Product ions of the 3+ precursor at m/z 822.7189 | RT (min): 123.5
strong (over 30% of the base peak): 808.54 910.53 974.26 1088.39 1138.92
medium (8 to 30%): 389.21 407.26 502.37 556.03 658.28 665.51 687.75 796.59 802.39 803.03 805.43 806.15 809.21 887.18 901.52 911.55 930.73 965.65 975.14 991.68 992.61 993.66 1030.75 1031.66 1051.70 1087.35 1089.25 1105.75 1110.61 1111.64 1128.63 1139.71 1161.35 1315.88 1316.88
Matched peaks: 502.37 is y4, 665.51 is y5 +Y, 910.53 is y7 +NM, 1110.61 is y9 +SL, 805.43 is y13++, 887.18 is y14++ +Y, 930.73 is y15++ +S, 974.26 is y16++ +S, 1030.75 is y17++ +I, 687.75 is y17+++, 1088.39 is y18++ +D, 1138.92 is y19++ +T, 407.26 is b3 +[Carbamyl]-FTD, 1128.63 is b9, 901.52 is b15++, 1051.70 is b17++ +YH, 1087.35 is b18++ +A, 389.21 is b3-H2O, 556.03 is y9++ or b9-H2O++, 796.59 is y6 or y13-H2O++, 911.55 is y7 13C, 1111.64 is y9 13C
Top hit: [Carbamyl]-FTDISSYRDVESLNMYHAFK (prob. 0.85)
Modified residues: carbamylation on the N-terminus
Protein match: Trehalose-6-phosphate hydrolase (treA, P39795)
Protein's organism: Bacillus subtilis

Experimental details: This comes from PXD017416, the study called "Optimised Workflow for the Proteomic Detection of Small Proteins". The sample was obtained from Bacillus subtilis subsp. subtilis str. 168. Sample details: strain: 168 trp+; material: cells; extract: Lys-C digest; method: LTQ Orbitrap Elite, CID. Fragmentation technique: CID. Fragments were measured at unit resolution, so match them within 0.5 m/z.